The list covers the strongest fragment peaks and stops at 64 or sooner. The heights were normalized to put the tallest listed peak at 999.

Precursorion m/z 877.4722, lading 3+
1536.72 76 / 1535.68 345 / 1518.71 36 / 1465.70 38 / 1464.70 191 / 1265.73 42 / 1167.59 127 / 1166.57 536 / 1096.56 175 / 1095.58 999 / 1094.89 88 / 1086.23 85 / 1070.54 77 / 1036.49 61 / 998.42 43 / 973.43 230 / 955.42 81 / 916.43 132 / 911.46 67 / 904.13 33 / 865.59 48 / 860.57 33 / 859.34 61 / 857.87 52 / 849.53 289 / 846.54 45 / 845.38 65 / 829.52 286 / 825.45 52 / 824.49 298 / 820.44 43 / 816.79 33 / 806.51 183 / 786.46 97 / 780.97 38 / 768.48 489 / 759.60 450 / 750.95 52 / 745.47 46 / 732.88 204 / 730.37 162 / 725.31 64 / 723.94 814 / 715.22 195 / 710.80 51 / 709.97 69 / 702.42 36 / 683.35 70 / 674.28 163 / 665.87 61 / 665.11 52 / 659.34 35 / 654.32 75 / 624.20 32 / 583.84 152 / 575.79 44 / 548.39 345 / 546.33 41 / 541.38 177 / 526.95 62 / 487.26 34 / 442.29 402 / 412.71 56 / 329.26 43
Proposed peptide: [+229.1629]-LSEGEGNGPPPTVAPSSPSVVPVAR (very high)
Calculated monoisotopic mass: 2629.3914 Da
Error: +1.3 ppm
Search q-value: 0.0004
Protein's organism: Homo sapiens
Stretches of unproven order: L1-E5, G6-N7, P10-T12, P18-V20, P22-R25
Fragment assignments: 1095.58 y11, 1166.57 y12, 768.48 b14^2, 759.60 b14-18^2, 442.29 y4, 548.39 y11^2, 1535.68 b14, 824.49 y8, 829.52 y17^2, 973.43 b8, 732.88 b13^2 or y15^2, 1464.70 b13, 806.51 y8-18, 541.38 y5, 1096.56 y11 iso1, 674.28 b12-18^2, 583.84 y12^2, 916.43 b7, 1094.89 b21^2, 1086.23 b21-18^2, 955.42 b8-18, 1070.54 b9, 1536.72 b14 iso1, 683.35 b12^2, 911.46 y9, 412.71 y8^2, 857.87 y18^2, 825.45 y8 iso1, 745.47 b5, 998.42 y10, 820.44 y17-18^2, 1265.73 y13, 780.97 y16^2, 1465.70 b13 iso1, 1518.71 b14-17, 904.13 b17^2

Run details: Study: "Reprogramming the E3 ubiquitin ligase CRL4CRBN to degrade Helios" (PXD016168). The biological source of the sample is Homo sapiens. Conditions of this sample: run type: fraction series; strain: Jurkat; material: cells; health: T-cell acute lymphoblastic leukemia cell line; time: 4 hours; tmt channels: vehicle (DMSO) x3, ALV1 1 µM, ALV2 1 µM; fraction: 2. Protein cleavage by trypsin. These are CID spectra acquired on Orbitrap Fusion Lumos. Fragment m/z values are accurate only to about 0.5.